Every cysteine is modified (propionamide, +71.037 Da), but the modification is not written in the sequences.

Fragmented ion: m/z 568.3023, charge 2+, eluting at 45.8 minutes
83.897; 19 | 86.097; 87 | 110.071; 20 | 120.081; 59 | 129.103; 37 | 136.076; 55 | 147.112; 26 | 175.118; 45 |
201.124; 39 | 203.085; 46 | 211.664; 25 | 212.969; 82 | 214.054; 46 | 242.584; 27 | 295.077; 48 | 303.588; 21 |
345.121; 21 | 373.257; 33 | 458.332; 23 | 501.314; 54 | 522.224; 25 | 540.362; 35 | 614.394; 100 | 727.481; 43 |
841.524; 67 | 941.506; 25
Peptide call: M[Oxidation]M[Oxidation]NLLQVVR (secure, 99%)
Calculated mass: 1134.5889 Da
Mass error: +1.0 ppm
Interpreted peaks:
mz,ion
175.118,y1
373.257,y3
501.314,y4
614.394,y5
727.481,y6
841.524,y7
295.077,b2
345.121,b3-CH4SO
86.097,Imm-L/I

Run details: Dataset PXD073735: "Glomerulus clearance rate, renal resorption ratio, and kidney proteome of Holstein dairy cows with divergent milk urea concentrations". The sample comes from Bos taurus. Conditions of this sample: strain: German Holstein; material: kidney cortex and medulla; medium: total mixed ration, 15% crude protein. Digestion: trypsin. Data were collected on Q Exactive HF.